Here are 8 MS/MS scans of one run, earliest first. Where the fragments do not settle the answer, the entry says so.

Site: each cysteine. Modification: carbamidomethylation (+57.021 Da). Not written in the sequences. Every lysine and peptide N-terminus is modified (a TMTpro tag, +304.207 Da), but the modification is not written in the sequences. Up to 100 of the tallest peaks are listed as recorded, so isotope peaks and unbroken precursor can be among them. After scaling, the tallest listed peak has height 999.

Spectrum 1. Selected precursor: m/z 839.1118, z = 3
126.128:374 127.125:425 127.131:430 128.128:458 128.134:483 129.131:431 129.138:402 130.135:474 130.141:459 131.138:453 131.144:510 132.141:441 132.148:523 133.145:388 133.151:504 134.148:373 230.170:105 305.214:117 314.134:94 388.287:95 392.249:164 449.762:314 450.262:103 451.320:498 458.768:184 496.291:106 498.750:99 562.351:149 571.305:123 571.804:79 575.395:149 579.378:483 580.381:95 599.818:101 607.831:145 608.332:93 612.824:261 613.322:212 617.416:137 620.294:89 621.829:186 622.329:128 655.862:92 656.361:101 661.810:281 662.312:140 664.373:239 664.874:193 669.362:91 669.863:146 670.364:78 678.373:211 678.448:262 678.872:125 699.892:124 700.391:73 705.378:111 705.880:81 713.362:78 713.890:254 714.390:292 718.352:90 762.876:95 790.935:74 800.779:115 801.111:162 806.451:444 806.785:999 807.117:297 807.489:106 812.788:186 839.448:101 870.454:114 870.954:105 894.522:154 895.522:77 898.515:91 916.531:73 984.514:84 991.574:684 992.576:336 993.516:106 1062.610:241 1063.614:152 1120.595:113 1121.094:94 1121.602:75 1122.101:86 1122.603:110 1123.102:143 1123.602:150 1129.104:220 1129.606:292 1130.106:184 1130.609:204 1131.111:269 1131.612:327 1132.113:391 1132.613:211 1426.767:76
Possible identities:
* RRPS[Phospho]DENTIAPSEVQK, 99%
Formula: C91[13C]14H178N27[15N]4O37P
Precursor error: +1.9 ppm
Protein: Liprin-beta-1 (PPFIBP1, Q86W92)
Species: Homo sapiens
Assignments: 806.79 = parent-H3PO4+++ 13C; 991.57 = y6; 132.15 = reporter; 131.14 = reporter; 133.15 = reporter; 451.32 = y1; 579.38 = y2; 128.13 = reporter; 130.14 = reporter; 130.14 = reporter; 128.13 = reporter; 131.14 = reporter; 806.45 = parent-H3PO4+++; 132.14 = reporter; 129.13 = reporter; 127.13 = reporter; 127.13 = reporter; 129.14 = reporter; 133.15 = reporter; 126.13 = reporter; 134.15 = reporter; 992.58 = y6 13C; 449.76 = b5-H3PO4++; 807.12 = parent-H3PO4+++ 13C2; 714.39 = b10-H3PO4++ 13C; 661.81 = b8-H2O++; 678.45 = y3; 713.89 = b10-H3PO4++; 1062.61 = y7; 678.37 = b9-H3PO4++; 621.83 = b8-H3PO4++; 392.25 = b4-H3PO4++; 894.52 = y5; 1063.61 = y7 13C; 562.35 = y2-NH3; 662.31 = b8-H2O++ 13C; 617.42 = b2; 622.33 = b8-H3PO4++ 13C; 678.87 = b9-H3PO4++ 13C; 571.31 = b7-H3PO4++; 305.21 = intact tag; 870.45 = b13-H3PO4++; 496.29 = y6++; 807.49 = y4; 870.95 = b13-H3PO4++ 13C; 450.26 = b5-H3PO4++ 13C; 498.75 = b5++; 762.88 = b10++; 580.38 = y2 13C; 314.13 = int(PSE); 898.52 = b5-H3PO4; 718.35 = b9-H2O++; 620.29 = b7++; 571.80 = b7-H3PO4++ 13C; 895.52 = y5 13C; 1426.77 = b10-H3PO4

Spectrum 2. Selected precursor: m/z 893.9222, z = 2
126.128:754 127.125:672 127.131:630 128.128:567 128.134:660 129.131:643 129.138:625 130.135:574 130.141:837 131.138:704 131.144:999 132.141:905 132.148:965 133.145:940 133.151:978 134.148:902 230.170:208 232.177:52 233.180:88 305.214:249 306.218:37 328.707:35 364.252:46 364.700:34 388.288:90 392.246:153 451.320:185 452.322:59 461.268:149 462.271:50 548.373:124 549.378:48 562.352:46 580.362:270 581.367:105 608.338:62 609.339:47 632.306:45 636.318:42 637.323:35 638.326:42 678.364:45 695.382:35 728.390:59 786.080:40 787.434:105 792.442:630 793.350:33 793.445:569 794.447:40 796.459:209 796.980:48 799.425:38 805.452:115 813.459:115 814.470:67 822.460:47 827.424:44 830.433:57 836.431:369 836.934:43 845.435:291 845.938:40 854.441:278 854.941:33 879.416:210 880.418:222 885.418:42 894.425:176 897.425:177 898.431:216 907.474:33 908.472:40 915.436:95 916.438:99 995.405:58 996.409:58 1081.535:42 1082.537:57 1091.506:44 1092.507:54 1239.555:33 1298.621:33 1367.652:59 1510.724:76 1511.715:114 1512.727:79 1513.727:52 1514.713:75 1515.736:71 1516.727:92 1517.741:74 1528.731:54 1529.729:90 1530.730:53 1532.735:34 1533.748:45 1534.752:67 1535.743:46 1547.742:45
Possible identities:
* SS[Phospho]FSSDPDEK, 90%
* SSFS[Phospho]SDPDEK, 10%
Formula: C61[13C]14H118N13[15N]4O30P
Precursor error: -1.2 ppm
Protein: Proliferation marker protein Ki-67 (MKI67, P46013)
Species: Homo sapiens
Assignments, assuming the first: 131.14 = reporter; 133.15 = reporter; 132.15 = reporter; 133.15 = reporter; 132.14 = reporter; 134.15 = reporter; 130.14 = reporter; 126.13 = reporter; 131.14 = reporter; 127.13 = reporter; 128.13 = reporter; 129.13 = reporter; 127.13 = reporter; 792.44 = y4; 129.14 = reporter; 130.14 = reporter; 793.45 = y4 13C; 128.13 = reporter; 580.36 = y2; 305.21 = intact tag; 451.32 = y1; 897.43 = b6-H3PO4; 392.25 = b1; 461.27 = b2-H3PO4; 581.37 = y2 13C; 608.34 = b3-H3PO4; 452.32 = y1 13C; 996.41 = b6 13C; 995.41 = b6; 462.27 = b2-H3PO4 13C; 609.34 = b3-H3PO4 13C; 562.35 = y2-H2O; 364.25 = a1; 678.36 = y3-NH3; 885.42 = parent-NH3++; 1081.54 = y7; 794.45 = y4 13C2; 306.22 = intact tag 13C; 907.47 = y5; 793.35 = b4

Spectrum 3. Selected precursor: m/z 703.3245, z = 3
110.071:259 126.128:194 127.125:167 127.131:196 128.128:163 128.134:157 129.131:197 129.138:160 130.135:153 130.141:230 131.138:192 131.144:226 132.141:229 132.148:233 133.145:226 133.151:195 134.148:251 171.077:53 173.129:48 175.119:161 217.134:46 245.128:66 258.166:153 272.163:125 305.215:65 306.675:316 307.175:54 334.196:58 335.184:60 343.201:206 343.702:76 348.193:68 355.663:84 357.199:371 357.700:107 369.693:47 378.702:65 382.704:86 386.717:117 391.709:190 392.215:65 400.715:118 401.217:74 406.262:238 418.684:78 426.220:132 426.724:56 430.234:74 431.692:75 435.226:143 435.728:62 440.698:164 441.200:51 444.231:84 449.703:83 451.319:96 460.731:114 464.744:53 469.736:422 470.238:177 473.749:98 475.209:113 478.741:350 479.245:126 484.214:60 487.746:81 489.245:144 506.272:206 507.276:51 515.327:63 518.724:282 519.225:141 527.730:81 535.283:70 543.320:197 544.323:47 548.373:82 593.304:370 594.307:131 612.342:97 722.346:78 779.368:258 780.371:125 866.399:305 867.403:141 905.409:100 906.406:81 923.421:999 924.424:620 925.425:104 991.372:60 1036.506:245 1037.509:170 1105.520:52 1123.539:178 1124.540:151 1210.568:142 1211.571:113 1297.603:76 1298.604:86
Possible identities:
* THS[Phospho]TSSSLGSGESPFSR, 95%
Formula: C78[13C]7H136N23[15N]2O35P
Precursor error: -1.3 ppm
Protein: Protein NDRG3 (NDRG3, Q9UGV2)
Species: Homo sapiens
Assignments: 923.42 = y9; 924.42 = y9 13C; 357.20 = b4-H3PO4++; 593.30 = y5; 306.68 = b3-H3PO4++; 866.40 = y8; 110.07 = imm H; 779.37 = y7; 134.15 = reporter; 1036.51 = y10; 406.26 = b1; 132.15 = reporter; 130.14 = reporter; 132.14 = reporter; 133.15 = reporter; 131.14 = reporter; 506.27 = y4; 129.13 = reporter; 543.32 = b2; 127.13 = reporter; 133.15 = reporter; 126.13 = reporter; 131.14 = reporter; 1123.54 = y11; 1037.51 = y10 13C; 127.13 = reporter; 440.70 = b5-H2O++; 128.13 = reporter; 175.12 = y1; 129.14 = reporter; 128.13 = reporter; 130.14 = reporter; 1124.54 = y11 13C; 489.25 = y4-NH3; 1210.57 = y12; 867.40 = y8 13C; 594.31 = y5 13C; 272.16 = b2++; 780.37 = y7 13C; 400.72 = b5-H3PO4++; 1211.57 = y12 13C; 357.70 = b4-H3PO4++ 13C; 925.43 = y9 13C2; 905.41 = y9-H2O; 612.34 = b3-H3PO4; 1298.60 = y13 13C; 355.66 = b3++; 444.23 = b6-H3PO4++; 449.70 = b5++; 487.75 = b7-H3PO4++; 906.41 = y9-H2O 13C; 527.73 = b7-H2O++; 722.35 = y6; 1297.60 = y13; 401.22 = b5-H3PO4++ 13C; 245.13 = y2-NH3; 305.22 = intact tag; 515.33 = a2; 484.21 = b6-H2O++; 307.18 = b3-H3PO4++ 13C; 1105.52 = y11-H2O; 441.20 = b5-H2O++ 13C; 507.28 = y4 13C; 544.32 = b2 13C

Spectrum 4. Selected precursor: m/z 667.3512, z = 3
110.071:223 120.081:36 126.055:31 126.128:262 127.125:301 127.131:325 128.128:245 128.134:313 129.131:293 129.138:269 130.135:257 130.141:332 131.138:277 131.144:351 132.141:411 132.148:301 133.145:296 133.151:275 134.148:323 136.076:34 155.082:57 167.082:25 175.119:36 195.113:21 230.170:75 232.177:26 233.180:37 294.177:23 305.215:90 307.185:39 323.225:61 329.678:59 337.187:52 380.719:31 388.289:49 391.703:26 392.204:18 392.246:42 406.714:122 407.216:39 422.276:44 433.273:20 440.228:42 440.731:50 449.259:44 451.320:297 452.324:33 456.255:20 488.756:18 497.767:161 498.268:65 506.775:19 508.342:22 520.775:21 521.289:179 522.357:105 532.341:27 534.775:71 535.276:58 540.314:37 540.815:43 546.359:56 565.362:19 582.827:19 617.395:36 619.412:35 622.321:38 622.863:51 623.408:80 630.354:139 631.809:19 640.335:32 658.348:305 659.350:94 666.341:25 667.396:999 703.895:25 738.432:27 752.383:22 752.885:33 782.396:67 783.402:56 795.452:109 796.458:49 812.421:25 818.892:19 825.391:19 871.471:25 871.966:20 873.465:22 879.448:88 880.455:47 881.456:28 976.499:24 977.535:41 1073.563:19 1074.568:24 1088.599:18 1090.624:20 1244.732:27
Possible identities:
* SEHPGLS[Phospho]IGDTAK, 99%
Formula: C71[13C]14H141N18[15N]4O30P
Precursor error: +2.2 ppm
Protein: High mobility group protein B2 (HMGB2, P26583)
Species: Homo sapiens
Assignments: 132.14 = reporter; 131.14 = reporter; 130.14 = reporter; 127.13 = reporter; 134.15 = reporter; 128.13 = reporter; 658.35 = b3; 127.13 = reporter; 132.15 = reporter; 451.32 = y1; 133.15 = reporter; 129.13 = reporter; 131.14 = reporter; 133.15 = reporter; 129.14 = reporter; 126.13 = reporter; 130.14 = reporter; 128.13 = reporter; 110.07 = imm H; 521.29 = b2; 497.77 = b7-H3PO4++; 630.35 = a3; 406.71 = b5++; 795.45 = y5; 522.36 = y2; 659.35 = b3 13C; 305.22 = intact tag; 623.41 = y3; 498.27 = b7-H3PO4++ 13C; 329.68 = b3++; 155.08 = int(PG); 622.86 = y10-H3PO4++; 796.46 = y5 13C; 392.25 = b1; 407.22 = b5++ 13C; 452.32 = y1 13C; 640.34 = b3-H2O; 738.43 = y4; 812.42 = b5; 631.81 = b9++

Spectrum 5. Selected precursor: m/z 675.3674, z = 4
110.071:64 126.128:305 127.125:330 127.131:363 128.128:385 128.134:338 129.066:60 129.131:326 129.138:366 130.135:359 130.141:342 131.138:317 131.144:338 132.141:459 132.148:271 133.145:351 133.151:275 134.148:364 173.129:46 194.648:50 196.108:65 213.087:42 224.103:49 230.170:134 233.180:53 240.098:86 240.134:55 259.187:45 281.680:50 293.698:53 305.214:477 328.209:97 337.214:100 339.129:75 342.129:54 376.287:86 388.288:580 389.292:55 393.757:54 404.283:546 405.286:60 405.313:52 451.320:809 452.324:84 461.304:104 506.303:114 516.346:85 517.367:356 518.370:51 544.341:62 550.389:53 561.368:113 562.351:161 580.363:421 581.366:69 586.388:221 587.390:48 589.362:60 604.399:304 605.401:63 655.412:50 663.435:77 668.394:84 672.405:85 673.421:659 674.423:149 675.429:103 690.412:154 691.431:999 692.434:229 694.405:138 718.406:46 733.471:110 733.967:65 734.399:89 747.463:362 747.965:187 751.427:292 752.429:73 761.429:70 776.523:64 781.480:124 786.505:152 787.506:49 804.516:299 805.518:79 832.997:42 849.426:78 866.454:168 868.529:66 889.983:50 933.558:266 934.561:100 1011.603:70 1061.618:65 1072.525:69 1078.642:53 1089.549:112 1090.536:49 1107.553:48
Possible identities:
* VISSIEQKTS[Phospho]ADGNEK, 80%
* VISSIEQKT[Phospho]SADGNEK, 20%
Protein: 14-3-3 protein gamma (YWHAG, P61981)
Species: Homo sapiens
Assignments, assuming the first: 691.43 = b4; 451.32 = y1; 673.42 = b4-H2O; 404.28 = b1; 305.21 = intact tag; 132.14 = reporter; 580.36 = y2; 128.13 = reporter; 129.14 = reporter; 134.15 = reporter; 127.13 = reporter; 747.46 = b8++; 130.14 = reporter; 517.37 = b2; 133.15 = reporter; 130.14 = reporter; 131.14 = reporter; 128.13 = reporter; 127.13 = reporter; 129.13 = reporter; 131.14 = reporter; 126.13 = reporter; 604.40 = b3; 804.52 = b5; 751.43 = y4; 133.15 = reporter; 132.15 = reporter; 933.56 = b6; 692.43 = b4 13C; 586.39 = b3-H2O; 747.97 = b8++ 13C; 866.45 = y5; 562.35 = y2-H2O; 690.41 = int(EQK); 786.51 = b5-H2O; 674.42 = b4-H2O 13C; 694.41 = y3; 561.37 = int(QK); 675.43 = b4-H2O 13C2; 934.56 = b6 13C; 734.40 = y4-NH3; 376.29 = a1; 672.41 = int(EQK-H2O); 452.32 = y1 13C; 805.52 = b5 13C; 849.43 = y5-NH3; 663.44 = a4; 752.43 = y4 13C; 581.37 = y2 13C; 1061.62 = b7; 776.52 = a5; 605.40 = b3 13C; 405.29 = b1 13C; 518.37 = b2 13C; 281.68 = y2-H2O++; 787.51 = b5-H2O 13C; 587.39 = b3-H2O 13C; 1107.55 = y8-H3PO4

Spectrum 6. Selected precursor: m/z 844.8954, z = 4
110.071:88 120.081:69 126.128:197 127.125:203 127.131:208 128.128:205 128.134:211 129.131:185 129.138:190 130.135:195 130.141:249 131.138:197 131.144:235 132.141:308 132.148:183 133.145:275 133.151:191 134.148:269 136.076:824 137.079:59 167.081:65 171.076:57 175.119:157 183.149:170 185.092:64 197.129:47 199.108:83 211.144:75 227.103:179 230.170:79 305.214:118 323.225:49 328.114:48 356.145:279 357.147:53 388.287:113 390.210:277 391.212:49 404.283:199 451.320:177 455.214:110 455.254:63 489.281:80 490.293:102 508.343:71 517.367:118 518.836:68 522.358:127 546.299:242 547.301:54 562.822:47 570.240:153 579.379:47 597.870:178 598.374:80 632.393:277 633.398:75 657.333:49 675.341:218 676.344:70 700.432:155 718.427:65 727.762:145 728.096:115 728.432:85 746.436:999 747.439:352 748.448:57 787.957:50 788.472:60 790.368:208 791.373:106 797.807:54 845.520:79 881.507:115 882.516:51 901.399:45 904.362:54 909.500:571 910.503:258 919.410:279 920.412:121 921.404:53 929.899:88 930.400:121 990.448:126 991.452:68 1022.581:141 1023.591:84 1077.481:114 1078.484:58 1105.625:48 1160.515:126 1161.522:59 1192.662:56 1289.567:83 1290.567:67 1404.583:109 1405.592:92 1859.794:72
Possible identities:
* VLDNYLTSPLPEEVDET[Phospho]SAEDEGVSQR, 90%
* VLDNYLTSPLPEEVDETS[Phospho]AEDEGVSQR, 5%
Formula: C134[13C]7H224N33[15N]2O58P
Precursor error: -1.3 ppm
Protein: Chloride intracellular channel protein 1 (CLIC1, O00299)
Species: Homo sapiens
Assignments, assuming the first: 746.44 = b4; 136.08 = imm Y; 909.50 = b5; 747.44 = b4 13C; 132.14 = reporter; 356.15 = int(PEE); 919.41 = y8; 390.21 = y3; 632.39 = b3; 133.15 = reporter; 134.15 = reporter; 910.50 = b5 13C; 130.14 = reporter; 546.30 = y5; 131.14 = reporter; 675.34 = y6; 128.13 = reporter; 127.13 = reporter; 790.37 = y7; 128.13 = reporter; 127.13 = reporter; 404.28 = b1; 126.13 = reporter; 131.14 = reporter; 130.14 = reporter; 133.15 = reporter; 129.14 = reporter; 129.13 = reporter; 132.15 = reporter; 227.10 = int(PE); 183.15 = int(PL-CO); 175.12 = y1; 570.24 = int(PEEVD); 1022.58 = b6; 990.45 = y9; 1160.52 = y11-H3PO4; 930.40 = y17-H3PO4++ 13C; 920.41 = y8 13C; 517.37 = b2; 305.21 = intact tag; 881.51 = a5; 1077.48 = y10; 455.21 = int(PEEV); 1404.58 = y13-H3PO4; 791.37 = y7 13C; 1405.59 = y13-H3PO4 13C; 929.90 = y17-H3PO4++; 1023.59 = b6 13C; 199.11 = int(PE-CO); 1289.57 = y12-H3PO4; 489.28 = y4; 211.14 = int(PL); 633.40 = b3 13C; 676.34 = y6 13C; 991.45 = y9 13C; 1290.57 = y12-H3PO4 13C; 167.08 = int(SP-H2O); 185.09 = int(SP); 137.08 = imm Y 13C; 1161.52 = y11-H3PO4 13C; 1078.48 = y10 13C; 748.45 = b4 13C2; 1192.66 = b8-H2O; 547.30 = y5 13C; 357.15 = int(PEE) 13C; 882.52 = a5 13C; 391.21 = y3 13C; 657.33 = y6-H2O; 1105.63 = b7-H2O; 901.40 = y8-H2O

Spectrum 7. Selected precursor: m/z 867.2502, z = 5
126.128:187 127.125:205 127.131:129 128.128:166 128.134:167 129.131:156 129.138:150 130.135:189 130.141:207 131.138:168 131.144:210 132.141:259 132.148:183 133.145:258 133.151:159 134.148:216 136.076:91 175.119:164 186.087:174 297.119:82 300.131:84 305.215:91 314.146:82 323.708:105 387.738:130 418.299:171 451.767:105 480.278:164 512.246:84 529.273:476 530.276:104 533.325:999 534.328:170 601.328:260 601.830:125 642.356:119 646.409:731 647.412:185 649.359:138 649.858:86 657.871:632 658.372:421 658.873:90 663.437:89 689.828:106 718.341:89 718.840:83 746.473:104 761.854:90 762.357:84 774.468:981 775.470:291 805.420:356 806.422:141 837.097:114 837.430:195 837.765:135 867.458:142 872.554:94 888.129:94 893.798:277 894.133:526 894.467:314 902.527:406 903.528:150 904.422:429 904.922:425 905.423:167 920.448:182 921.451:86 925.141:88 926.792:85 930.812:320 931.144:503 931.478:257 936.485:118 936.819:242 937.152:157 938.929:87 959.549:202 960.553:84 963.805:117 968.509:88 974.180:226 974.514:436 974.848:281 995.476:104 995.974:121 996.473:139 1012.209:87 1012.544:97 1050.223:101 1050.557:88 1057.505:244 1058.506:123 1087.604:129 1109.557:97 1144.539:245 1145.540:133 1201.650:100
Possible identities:
* LDLQQGQNLLQGLSKLS[Phospho]PSTSGPHSHDYLPQER, 90%
Formula: C173[13C]14H302N49[15N]4O62P
Precursor error: -1.2 ppm
Protein: Helicase MOV-10 (MOV10, Q9HCE1)
Species: Homo sapiens
Assignments: 533.33 = b2; 774.47 = b4; 646.41 = b3; 529.27 = y4; 904.42 = y16++; 904.92 = y16++ 13C; 902.53 = b5; 805.42 = y6; 775.47 = b4 13C; 132.14 = reporter; 133.15 = reporter; 1144.54 = y9; 1057.51 = y8; 134.15 = reporter; 131.14 = reporter; 130.14 = reporter; 127.13 = reporter; 959.55 = b6; 130.14 = reporter; 126.13 = reporter; 647.41 = b3 13C; 132.15 = reporter; 920.45 = y7; 186.09 = int(QG); 418.30 = b1; 534.33 = b2 13C; 131.14 = reporter; 128.13 = reporter; 905.42 = y16++ 13C2; 128.13 = reporter; 175.12 = y1; 133.15 = reporter; 129.13 = reporter; 903.53 = b5 13C; 129.14 = reporter; 806.42 = y6 13C; 996.47 = y18-H3PO4++ 13C2; 1145.54 = y9 13C; 127.13 = reporter; 1087.60 = b7; 1058.51 = y8 13C; 995.97 = y18-H3PO4++ 13C; 642.36 = y5; 689.83 = y11++; 530.28 = y4 13C; 995.48 = y18-H3PO4++; 746.47 = a4; 1201.65 = b8; 305.22 = intact tag; 136.08 = imm Y; 761.85 = y13++; 718.34 = y12++; 938.93 = y17-H3PO4++; 921.45 = y7 13C; 300.13 = int(GQN); 512.25 = y4-NH3; 960.55 = b6 13C; 762.36 = y13++ 13C; 718.84 = y12++ 13C; 314.15 = int(QQG)

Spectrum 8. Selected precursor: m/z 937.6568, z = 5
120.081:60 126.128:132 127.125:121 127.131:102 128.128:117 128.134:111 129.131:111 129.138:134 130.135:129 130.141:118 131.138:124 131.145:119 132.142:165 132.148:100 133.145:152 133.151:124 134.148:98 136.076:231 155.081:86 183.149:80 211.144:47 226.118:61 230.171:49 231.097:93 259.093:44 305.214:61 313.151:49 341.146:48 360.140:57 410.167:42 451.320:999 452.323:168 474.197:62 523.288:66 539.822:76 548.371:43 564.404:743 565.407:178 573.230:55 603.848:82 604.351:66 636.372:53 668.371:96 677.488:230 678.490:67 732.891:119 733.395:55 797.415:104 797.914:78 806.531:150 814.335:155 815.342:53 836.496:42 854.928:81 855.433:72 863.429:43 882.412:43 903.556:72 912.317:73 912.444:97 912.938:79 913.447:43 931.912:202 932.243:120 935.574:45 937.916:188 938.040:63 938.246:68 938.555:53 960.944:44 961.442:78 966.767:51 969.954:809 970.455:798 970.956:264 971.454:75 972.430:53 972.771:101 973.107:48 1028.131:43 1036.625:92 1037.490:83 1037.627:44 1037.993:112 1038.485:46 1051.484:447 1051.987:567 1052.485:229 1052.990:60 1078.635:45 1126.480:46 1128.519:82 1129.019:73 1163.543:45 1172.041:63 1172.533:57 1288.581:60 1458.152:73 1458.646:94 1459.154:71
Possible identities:
* RTFQQIQEEEDDDYPGSYS[Phospho]PQDPSAGPLLTEELIK, 80%
* RTFQQIQEEEDDDYPGS[Phospho]YSPQDPSAGPLLTEELIK, 15%
Protein: Regulation of nuclear pre-mRNA domain-containing protein 1B (RPRD1B, Q9NQG5)
Species: Homo sapiens
Assignments, assuming the first: 451.32 = y1; 969.95 = b13++; 970.46 = b13++ 13C; 564.40 = y2; 1051.99 = b14++ 13C; 1051.48 = b14++; 970.96 = b13++ 13C2; 136.08 = imm Y; 677.49 = y3; 1052.49 = b14++ 13C2; 565.41 = y2 13C; 452.32 = y1 13C; 132.14 = reporter; 133.15 = reporter; 806.53 = y4; 129.14 = reporter; 126.13 = reporter; 130.14 = reporter; 131.14 = reporter; 133.15 = reporter; 127.13 = reporter; 732.89 = b9++; 131.15 = reporter; 130.14 = reporter; 128.13 = reporter; 128.13 = reporter; 129.13 = reporter; 797.42 = b10++; 127.13 = reporter; 132.15 = reporter; 134.15 = reporter; 912.44 = b12++; 668.37 = b8++; 1458.65 = b22-H3PO4++ 13C; 231.10 = int(TE); 1036.63 = y6; 155.08 = int(PG); 603.85 = b7++; 1128.52 = b16++; 854.93 = b11++; 183.15 = int(PL-CO); 912.94 = b12++ 13C; 797.91 = b10++ 13C; 961.44 = b13-NH3++; 539.82 = b6++; 971.45 = b13++ 13C3; 1458.15 = b22-H3PO4++; 1129.02 = b16++ 13C; 855.43 = b11++ 13C; 1459.15 = b22-H3PO4++ 13C2; 678.49 = y3 13C; 523.29 = int(PSAGPL); 604.35 = b7++ 13C; 1172.04 = b17++; 305.21 = intact tag; 226.12 = int(PQ); 1052.99 = b14++ 13C3; 120.08 = imm F; 1172.53 = b17++ 13C; 360.14 = int(TEE); 733.40 = b9++ 13C; 313.15 = int(PSAG); 341.15 = int(PQD); 211.14 = int(PL); 935.57 = y5; 1078.64 = b6; 1037.63 = y6 13C; 960.94 = b13-H2O++; 259.09 = int(EE); 913.45 = b12++ 13C2; 836.50 = y13++

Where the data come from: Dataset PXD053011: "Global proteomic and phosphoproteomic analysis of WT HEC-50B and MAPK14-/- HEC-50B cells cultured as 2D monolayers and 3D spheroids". The sample was sourced from Homo sapiens. Sample details: strain: HEC-50B; material: cells; time: 12 days culture; extract: phosphopeptides (Fe-NTA enrichment); mixed conditions: wild type and MAPK14 knockout, 2D monolayer and 3D spheroid; fraction: 1. The protease used was trypsin. Run on Orbitrap Exploris 480, fragmented with HCD.